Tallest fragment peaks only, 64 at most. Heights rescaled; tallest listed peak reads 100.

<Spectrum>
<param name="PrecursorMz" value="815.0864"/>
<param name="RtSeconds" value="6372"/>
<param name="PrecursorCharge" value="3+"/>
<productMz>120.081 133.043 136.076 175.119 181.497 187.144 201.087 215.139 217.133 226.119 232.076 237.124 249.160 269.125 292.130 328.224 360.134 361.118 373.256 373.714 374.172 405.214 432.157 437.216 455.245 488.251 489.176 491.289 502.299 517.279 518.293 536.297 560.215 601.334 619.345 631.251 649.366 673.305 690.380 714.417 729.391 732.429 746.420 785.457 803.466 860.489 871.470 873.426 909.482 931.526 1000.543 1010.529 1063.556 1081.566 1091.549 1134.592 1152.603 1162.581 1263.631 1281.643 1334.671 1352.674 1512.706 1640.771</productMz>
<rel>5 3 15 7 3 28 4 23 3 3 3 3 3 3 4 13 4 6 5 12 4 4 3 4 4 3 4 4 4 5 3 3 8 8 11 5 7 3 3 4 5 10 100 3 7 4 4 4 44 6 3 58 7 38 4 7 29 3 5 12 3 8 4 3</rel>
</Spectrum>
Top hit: TLLYGAIAGAC[Carbamidomethyl]AEAATYPFEVVR
How sure: confident, 99%
Modifications: carbamidomethylation on C11 | Molecular formula: C111H171N27O33S | Monoisotopic mass: 2442.2253 Da | Error: +4.9 ppm | Matched intensity: 88% | Bonds covered: 19 of 22 | Protein: Mitochondrial adenine nucleotide transporter BTL3 (KIW84_054018, A0A9D4WUH5) | Observed mass: 2442.237 Da | Residues the ladder does not order: T1-L2, G5-A6
Fragment annotation:
- y(1), 175.119
- y(3), 373.256
- y(4), 502.299
- y(5), 649.366
- y(6), 746.420
- y(6)^2+, 373.714
- y(7), 909.482
- y(7)^2+, 455.245
- y(8), 1010.529
- y(9), 1081.566
- y(10), 1152.603
- y(11), 1281.643
- y(12), 1352.674
- y(13), 1512.706
- y(15), 1640.771
- b(2), 215.139
- b(3), 328.224
- b(4), 491.289
- b(6), 619.345
- b(7), 732.429
- b(8), 803.466
- b(9), 860.489
- b(10), 931.526
- b(11), 1091.549
- b(12), 1162.581
- y(6)-NH3, 729.391
- y(9)-H2O, 1063.556
- y(10)-H2O, 1134.592
- y(11)-H2O, 1263.631
- y(12)-H2O, 1334.671
- b(6)-H2O, 601.334
- b(7)-H2O, 714.417
- b(8)-H2O, 785.457
- a(2), 187.144
- internal-AE, 201.087
- internal-AC[Carbamidomethyl], 232.076
- internal-YGA, 292.130
- internal-AGAC[Carbamidomethyl], 360.134
- internal-C[Carbamidomethyl]AE, 361.118
- internal-PFE, 374.172
- internal-LYGA, 405.214
- internal-AC[Carbamidomethyl]AE, 432.157
- imm(F), 120.081
- imm(C(cam)), 133.043
- imm(Y), 136.076

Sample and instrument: This one is from Lathyrus oleraceus. Recorded for this sample: material: chloroplast membrane fraction; extract: sucrose gradient membrane fraction, in-gel tryptic digest. The enzyme used for digestion was trypsin. Run on Orbitrap Eclipse.